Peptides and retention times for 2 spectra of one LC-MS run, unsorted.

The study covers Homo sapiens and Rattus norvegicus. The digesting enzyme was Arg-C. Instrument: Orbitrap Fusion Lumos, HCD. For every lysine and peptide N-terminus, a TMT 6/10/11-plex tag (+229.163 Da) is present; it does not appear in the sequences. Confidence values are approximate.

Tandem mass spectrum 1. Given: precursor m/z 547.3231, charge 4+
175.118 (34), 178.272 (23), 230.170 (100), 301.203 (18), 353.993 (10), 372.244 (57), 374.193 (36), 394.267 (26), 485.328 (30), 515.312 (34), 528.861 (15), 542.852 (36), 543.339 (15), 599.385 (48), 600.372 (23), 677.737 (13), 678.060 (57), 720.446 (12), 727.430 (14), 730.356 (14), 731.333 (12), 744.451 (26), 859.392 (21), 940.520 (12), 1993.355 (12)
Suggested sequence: AAINQKLIETGERER
Assignment confidence: confident
Alternatives: none found
Peak assignments: y1+ 175.118, whole tag 230.170, b1+ 301.203, b2+ 372.244, y6++ 374.193, b3+ 485.328, b6++ 542.852, b7++ 599.385, b9++ 720.446, b5+ 727.430, y6-NH3+ 730.356, y7-NH3+ 859.392
Recorded at 40.1 min

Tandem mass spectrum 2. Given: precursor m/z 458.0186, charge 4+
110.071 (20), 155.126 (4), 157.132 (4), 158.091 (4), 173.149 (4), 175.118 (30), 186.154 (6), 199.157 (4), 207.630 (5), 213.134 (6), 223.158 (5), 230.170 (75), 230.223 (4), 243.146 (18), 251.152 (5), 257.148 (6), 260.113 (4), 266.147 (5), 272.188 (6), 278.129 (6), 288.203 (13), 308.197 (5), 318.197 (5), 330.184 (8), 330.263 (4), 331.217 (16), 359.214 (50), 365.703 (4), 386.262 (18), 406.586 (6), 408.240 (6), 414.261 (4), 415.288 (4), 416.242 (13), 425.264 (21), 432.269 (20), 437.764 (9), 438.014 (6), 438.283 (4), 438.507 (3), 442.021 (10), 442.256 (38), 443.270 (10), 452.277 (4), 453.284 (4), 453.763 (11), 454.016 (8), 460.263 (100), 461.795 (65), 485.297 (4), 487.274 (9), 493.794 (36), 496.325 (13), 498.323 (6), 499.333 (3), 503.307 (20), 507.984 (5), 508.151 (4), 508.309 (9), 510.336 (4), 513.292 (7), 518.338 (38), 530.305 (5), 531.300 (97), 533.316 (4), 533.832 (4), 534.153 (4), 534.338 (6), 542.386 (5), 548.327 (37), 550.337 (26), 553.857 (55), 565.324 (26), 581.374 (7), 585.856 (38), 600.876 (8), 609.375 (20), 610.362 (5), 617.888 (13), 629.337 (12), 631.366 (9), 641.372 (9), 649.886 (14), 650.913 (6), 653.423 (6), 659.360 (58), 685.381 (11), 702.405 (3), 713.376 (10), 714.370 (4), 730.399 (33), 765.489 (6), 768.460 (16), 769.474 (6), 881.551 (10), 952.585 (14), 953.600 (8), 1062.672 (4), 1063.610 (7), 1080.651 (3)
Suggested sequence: ETAQAIKGM[Oxidation]HIR
Assignment confidence: confident
Alternatives: none found
Peak assignments: imm. H 110.071, y1-NH3+ 158.091, y1+ 175.118, y3++ 213.134, int. HI-CO 223.158, whole tag 230.170, int. HI 251.152, y2+ 288.203, a1+ 331.217, b1+ 359.214, y3-NH3+ 408.240, int. KG 415.288, y3+ 425.264, a2+ 432.269, parent-CH4SO++++ 442.021, b2-H2O+ 442.256, parent-NH3++++ 453.763, parent-NH3++++ iso1 454.016, b2+ 460.263, y6-CH4SO++ 461.795, y6++ 493.794, a3+ 503.307, b3-H2O+ 513.292, y7-CH4SO++ 518.338, b3+ 531.300, int. AIK 542.386, y7++ 550.337, y8-CH4SO++ 553.857, y5-CH4SO+ 565.324, y8++ 585.856, b7++ 600.876, y9-CH4SO++ 617.888, a4+ 631.366, y9-NH3++ 641.372, y9++ 649.886, b4+ 659.360, a5+ 702.405, b5-NH3+ 713.376, b5+ 730.399
Recorded at 23.3 min